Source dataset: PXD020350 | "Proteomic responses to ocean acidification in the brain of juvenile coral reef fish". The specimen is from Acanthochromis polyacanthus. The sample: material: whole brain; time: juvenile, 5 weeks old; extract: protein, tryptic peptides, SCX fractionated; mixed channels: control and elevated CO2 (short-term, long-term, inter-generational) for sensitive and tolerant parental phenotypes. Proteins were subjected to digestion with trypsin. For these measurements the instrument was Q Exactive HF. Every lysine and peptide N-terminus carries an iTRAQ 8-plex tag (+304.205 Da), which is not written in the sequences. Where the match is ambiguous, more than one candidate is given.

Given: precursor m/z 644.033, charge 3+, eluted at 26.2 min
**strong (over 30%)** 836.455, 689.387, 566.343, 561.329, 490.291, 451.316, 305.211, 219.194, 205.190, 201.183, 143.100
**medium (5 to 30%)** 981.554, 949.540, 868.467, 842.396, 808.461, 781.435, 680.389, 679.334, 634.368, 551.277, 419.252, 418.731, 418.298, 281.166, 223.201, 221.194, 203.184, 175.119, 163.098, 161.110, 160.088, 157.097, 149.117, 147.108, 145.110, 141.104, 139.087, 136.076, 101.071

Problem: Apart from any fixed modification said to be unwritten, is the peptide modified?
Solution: No reportable modification.

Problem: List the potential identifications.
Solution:
1) NAAQFLLSTNDK | 0.99

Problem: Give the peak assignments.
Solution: {"y1": 451.32, "y2": 566.34, "y3": 680.39, "y4": 781.44, "y5": 868.47, "y6": 981.55, "b1": 419.25, "b2": 490.29, "b3": 561.33, "b4": 689.39, "b5": 836.46, "b6": 949.54, "a5": 808.46, "imm. Q": 101.07, "tag ion": 305.21}

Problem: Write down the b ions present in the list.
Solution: b1, b2, b3, b4, b5 and b6.